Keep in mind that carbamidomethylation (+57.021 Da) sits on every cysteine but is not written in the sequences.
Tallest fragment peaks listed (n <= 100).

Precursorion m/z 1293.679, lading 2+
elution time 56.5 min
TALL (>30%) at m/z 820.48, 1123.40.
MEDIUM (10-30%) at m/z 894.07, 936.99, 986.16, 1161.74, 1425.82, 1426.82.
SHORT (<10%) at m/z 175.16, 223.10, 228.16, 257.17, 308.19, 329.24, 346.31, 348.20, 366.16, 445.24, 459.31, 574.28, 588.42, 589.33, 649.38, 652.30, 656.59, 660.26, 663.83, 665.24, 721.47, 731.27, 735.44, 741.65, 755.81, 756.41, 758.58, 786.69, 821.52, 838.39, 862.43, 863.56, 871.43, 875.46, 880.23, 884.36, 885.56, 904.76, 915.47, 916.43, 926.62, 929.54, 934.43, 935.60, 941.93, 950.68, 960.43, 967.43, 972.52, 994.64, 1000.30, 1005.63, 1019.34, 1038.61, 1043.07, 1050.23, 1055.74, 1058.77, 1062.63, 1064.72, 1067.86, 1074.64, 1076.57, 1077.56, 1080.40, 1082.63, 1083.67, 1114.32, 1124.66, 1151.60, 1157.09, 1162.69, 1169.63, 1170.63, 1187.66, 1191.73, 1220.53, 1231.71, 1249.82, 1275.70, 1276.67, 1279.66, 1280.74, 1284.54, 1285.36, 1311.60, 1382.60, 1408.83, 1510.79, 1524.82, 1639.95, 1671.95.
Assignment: LLDPPLHEFVPHDAAAQFELAQK 99%
Molecular formula: C120H180N30O34 | Share of listed intensity explained: 40% | Bonds covered: 14 of 22 | Taxon: Trypanosoma brucei | Precursor neutral mass: 2585.343 Da | Residues the ladder does not order: L1-D3, P4-L6, H7-E8, P11-H12, A21-K23
Annotated peaks: 257.17 y2-H2O, 329.24 y3-NH3, 346.31 y3, 459.31 y4, 588.42 y5, 649.38 b6, 735.44 y6, 758.58 a7, 863.56 y7, 915.47 b8, 934.43 y8, 1005.63 y9, 1062.63 b9, 1076.57 y10, 1114.32 y20-H2O 2+, 1123.40 y20 2+, 1161.74 b10, 1162.69 b10 iso1, 1191.73 y11, 1425.82 y13, 1426.82 y13 iso1, 1510.79 b13, 1524.82 y14, 1671.95 y15

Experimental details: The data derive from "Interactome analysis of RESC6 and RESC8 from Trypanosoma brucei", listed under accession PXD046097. Derived from Trypanosoma brucei. Proteins were cut into peptides with trypsin. The fragmentation method was HCD, and the measurements were made on Orbitrap Fusion Lumos. MS2 resolution: low (0.5 m/z tolerance).